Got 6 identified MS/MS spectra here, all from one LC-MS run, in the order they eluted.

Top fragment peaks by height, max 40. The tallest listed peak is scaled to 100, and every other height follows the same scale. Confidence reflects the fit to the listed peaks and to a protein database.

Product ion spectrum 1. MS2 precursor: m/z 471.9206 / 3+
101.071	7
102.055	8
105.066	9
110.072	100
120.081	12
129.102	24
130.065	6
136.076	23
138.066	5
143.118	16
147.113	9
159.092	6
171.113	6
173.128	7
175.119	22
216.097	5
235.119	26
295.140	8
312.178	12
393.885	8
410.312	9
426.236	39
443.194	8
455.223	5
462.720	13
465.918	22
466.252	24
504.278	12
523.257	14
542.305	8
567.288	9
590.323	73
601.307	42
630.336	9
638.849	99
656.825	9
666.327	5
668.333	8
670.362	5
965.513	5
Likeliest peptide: HPPFRLPQEHR [firm]
Elemental formula: C64H96N22O15 | Calculated monoisotopic mass: 1412.7426 Da | Cleavages seen: 5 of 10
Annotation:
101.071	7	immonium Q
102.055	8	immonium E
105.066	9	n/a
110.072	100	immonium H
120.081	12	immonium F
129.102	24	n/a
130.065	6	n/a
136.076	23	n/a
138.066	5	n/a
143.118	16	n/a
147.113	9	n/a
159.092	6	n/a
171.113	6	n/a
173.128	7	n/a
175.119	22	y1
216.097	5	n/a
235.119	26	b2
295.140	8	n/a
312.178	12	y2
393.885	8	y9+++
410.312	9	n/a
426.236	39	y10+++
443.194	8	n/a
455.223	5	n/a
462.720	13	n/a
465.918	22	precursor-H2O+++
466.252	24	precursor-H2O+++ isotope
504.278	12	n/a
523.257	14	n/a
542.305	8	n/a
567.288	9	n/a
590.323	73	y9++
601.307	42	n/a
630.336	9	y10-NH3++
638.849	99	y10++
656.825	9	n/a
666.327	5	y5
668.333	8	n/a
670.362	5	n/a
965.513	5	n/a

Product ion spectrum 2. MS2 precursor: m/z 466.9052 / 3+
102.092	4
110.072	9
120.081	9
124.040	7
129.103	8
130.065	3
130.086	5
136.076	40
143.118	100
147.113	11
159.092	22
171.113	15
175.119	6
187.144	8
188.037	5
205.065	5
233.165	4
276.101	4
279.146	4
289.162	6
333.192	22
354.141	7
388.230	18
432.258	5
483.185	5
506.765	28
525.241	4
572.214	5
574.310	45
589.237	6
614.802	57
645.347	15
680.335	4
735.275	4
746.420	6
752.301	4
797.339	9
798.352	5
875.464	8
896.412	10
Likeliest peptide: GISEHESNLVWK [firm]
Elemental formula: C62H95N17O20 | Calculated monoisotopic mass: 1397.6939 Da | Cleavages seen: 7 of 11
Annotation:
102.092	4	n/a
110.072	9	immonium H
120.081	9	n/a
124.040	7	n/a
129.103	8	y1-H2O
130.065	3	n/a
130.086	5	y1-NH3
136.076	40	n/a
143.118	100	a2
147.113	11	y1
159.092	22	immonium W
171.113	15	b2
175.119	6	n/a
187.144	8	n/a
188.037	5	n/a
205.065	5	n/a
233.165	4	n/a
276.101	4	n/a
279.146	4	n/a
289.162	6	n/a
333.192	22	y2
354.141	7	internal SEH
388.230	18	n/a
432.258	5	y3
483.185	5	internal SEHE
506.765	28	y8++
525.241	4	n/a
572.214	5	n/a
574.310	45	n/a
589.237	6	n/a
614.802	57	y10++
645.347	15	n/a
680.335	4	n/a
735.275	4	n/a
746.420	6	y6
752.301	4	n/a
797.339	9	n/a
798.352	5	n/a
875.464	8	y7
896.412	10	n/a

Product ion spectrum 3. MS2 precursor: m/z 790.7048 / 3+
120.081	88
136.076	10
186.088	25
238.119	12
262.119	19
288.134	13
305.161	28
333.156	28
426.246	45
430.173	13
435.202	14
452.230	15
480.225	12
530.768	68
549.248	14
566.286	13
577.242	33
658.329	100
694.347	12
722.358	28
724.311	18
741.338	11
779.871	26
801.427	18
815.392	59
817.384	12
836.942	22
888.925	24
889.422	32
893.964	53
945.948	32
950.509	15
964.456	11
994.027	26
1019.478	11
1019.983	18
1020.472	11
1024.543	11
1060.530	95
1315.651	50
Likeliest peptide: GGAFFNFADGAPSAPGTANGHPGPR [good]
Elemental formula: C105H148N32O32 | Calculated monoisotopic mass: 2369.0937 Da | Cleavages seen: 11 of 24
Annotation:
120.081	88	immonium F
136.076	10	n/a
186.088	25	b3
238.119	12	n/a
262.119	19	internal FN
288.134	13	n/a
305.161	28	a4
333.156	28	b4
426.246	45	y4
430.173	13	n/a
435.202	14	n/a
452.230	15	a5
480.225	12	b5
530.768	68	y11++
549.248	14	n/a
566.286	13	y12++
577.242	33	b6-NH3
658.329	100	y14++
694.347	12	n/a
722.358	28	y16++
724.311	18	b7-NH3
741.338	11	b7
779.871	26	y17++
801.427	18	n/a
815.392	59	y18++
817.384	12	n/a
836.942	22	n/a
888.925	24	y19++
889.422	32	y9-NH3
893.964	53	n/a
945.948	32	y20++
950.509	15	n/a
964.456	11	n/a
994.027	26	n/a
1019.478	11	y21++
1019.983	18	y21++ isotope
1020.472	11	n/a
1024.543	11	n/a
1060.530	95	y11
1315.651	50	y14

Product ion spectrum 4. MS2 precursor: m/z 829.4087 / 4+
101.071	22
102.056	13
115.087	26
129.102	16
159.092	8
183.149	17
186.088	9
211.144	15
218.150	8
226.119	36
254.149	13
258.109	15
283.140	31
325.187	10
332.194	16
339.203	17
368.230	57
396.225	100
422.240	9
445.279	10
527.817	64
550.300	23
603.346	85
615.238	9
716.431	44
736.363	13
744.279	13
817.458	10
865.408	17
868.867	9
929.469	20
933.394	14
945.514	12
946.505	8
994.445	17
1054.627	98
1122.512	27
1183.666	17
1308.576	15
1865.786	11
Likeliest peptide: GGAPLPGPGLQGEEEQGEGDQQEPQLLGTINAK [good]
Elemental formula: C140H224N40O53 | Calculated monoisotopic mass: 3313.6062 Da | Cleavages seen: 13 of 32
Annotation:
101.071	22	immonium Q
102.056	13	immonium E
115.087	26	n/a
129.102	16	y1-H2O
159.092	8	n/a
183.149	17	internal PL-CO
186.088	9	b3
211.144	15	internal PL
218.150	8	y2
226.119	36	internal PQ
254.149	13	n/a
258.109	15	internal EQ
283.140	31	b4
325.187	10	internal GPGL
332.194	16	y3
339.203	17	internal PQL
368.230	57	a5
396.225	100	b5
422.240	9	internal PGPGL
445.279	10	y4
527.817	64	y10++
550.300	23	b7
603.346	85	y6
615.238	9	n/a
716.431	44	y7
736.363	13	n/a
744.279	13	n/a
817.458	10	b10
865.408	17	n/a
868.867	9	n/a
929.469	20	n/a
933.394	14	n/a
945.514	12	b11
946.505	8	n/a
994.445	17	n/a
1054.627	98	y10
1122.512	27	n/a
1183.666	17	y11
1308.576	15	n/a
1865.786	11	n/a

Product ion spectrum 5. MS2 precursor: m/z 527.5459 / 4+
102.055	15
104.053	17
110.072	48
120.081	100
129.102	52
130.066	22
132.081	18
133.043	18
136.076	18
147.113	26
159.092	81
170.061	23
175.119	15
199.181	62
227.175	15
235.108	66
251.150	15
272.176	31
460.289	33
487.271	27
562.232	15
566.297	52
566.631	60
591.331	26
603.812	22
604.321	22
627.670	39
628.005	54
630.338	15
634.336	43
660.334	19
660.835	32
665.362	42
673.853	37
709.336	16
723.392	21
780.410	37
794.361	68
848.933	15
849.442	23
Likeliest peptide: LLALHNVSFMELLSAHRR [good]
Elemental formula: C94H155N29O24S | Calculated monoisotopic mass: 2106.1520 Da | Cleavages seen: 8 of 17
Annotation:
102.055	15	immonium E
104.053	17	immonium M
110.072	48	immonium H
120.081	100	immonium F
129.102	52	n/a
130.066	22	n/a
132.081	18	n/a
133.043	18	n/a
136.076	18	n/a
147.113	26	n/a
159.092	81	n/a
170.061	23	n/a
175.119	15	y1
199.181	62	a2
227.175	15	b2
235.108	66	n/a
251.150	15	n/a
272.176	31	n/a
460.289	33	n/a
487.271	27	n/a
562.232	15	n/a
566.297	52	y14+++
566.631	60	y14+++ isotope
591.331	26	n/a
603.812	22	n/a
604.321	22	n/a
627.670	39	y16+++
628.005	54	y16+++ isotope
630.338	15	y10++
634.336	43	n/a
660.334	19	n/a
660.835	32	n/a
665.362	42	y17+++
673.853	37	y11++
709.336	16	n/a
723.392	21	y12++
780.410	37	y13++
794.361	68	n/a
848.933	15	y14++
849.442	23	y14++ isotope

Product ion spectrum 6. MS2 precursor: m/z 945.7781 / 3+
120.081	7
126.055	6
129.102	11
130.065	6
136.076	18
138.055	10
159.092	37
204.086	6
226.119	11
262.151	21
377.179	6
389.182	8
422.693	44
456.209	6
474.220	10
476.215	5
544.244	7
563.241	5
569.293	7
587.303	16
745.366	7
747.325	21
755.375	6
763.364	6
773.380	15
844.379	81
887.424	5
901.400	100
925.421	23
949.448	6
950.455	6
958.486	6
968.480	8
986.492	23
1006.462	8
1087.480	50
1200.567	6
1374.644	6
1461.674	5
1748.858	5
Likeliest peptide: GSSELLWGGVPQYSSSLWGPPSADDSR [firm]
Elemental formula: C125H183N33O43 | Calculated monoisotopic mass: 2834.3148 Da | Cleavages seen: 13 of 26
Annotation:
120.081	7	n/a
126.055	6	n/a
129.102	11	n/a
130.065	6	n/a
136.076	18	immonium Y
138.055	10	n/a
159.092	37	immonium W
204.086	6	n/a
226.119	11	internal PQ
262.151	21	y2
377.179	6	y3
389.182	8	internal PQY
422.693	44	y8++
456.209	6	b5-H2O
474.220	10	b5
476.215	5	internal PQYS
544.244	7	y10++
563.241	5	y5
569.293	7	b6-H2O
587.303	16	b6
745.366	7	n/a
747.325	21	y7
755.375	6	b7-H2O
763.364	6	n/a
773.380	15	b7
844.379	81	y8
887.424	5	b9
901.400	100	y9
925.421	23	y17++
949.448	6	n/a
950.455	6	n/a
958.486	6	n/a
968.480	8	b10-H2O
986.492	23	b10
1006.462	8	n/a
1087.480	50	y10
1200.567	6	y11
1374.644	6	n/a
1461.674	5	n/a
1748.858	5	b17

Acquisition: organism=Homo sapiens. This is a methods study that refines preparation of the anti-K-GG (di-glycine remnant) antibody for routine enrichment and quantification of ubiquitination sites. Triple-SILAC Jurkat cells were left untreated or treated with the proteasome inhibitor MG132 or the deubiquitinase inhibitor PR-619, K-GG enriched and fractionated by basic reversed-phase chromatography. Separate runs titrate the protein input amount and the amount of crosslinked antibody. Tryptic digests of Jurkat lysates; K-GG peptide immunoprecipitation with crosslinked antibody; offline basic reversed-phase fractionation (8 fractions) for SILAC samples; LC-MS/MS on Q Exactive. Sample conditions: extract: K-GG peptide immunoprecipitation; treatment: none. Peptides were generated by digestion with trypsin. Ions fragmented via HCD.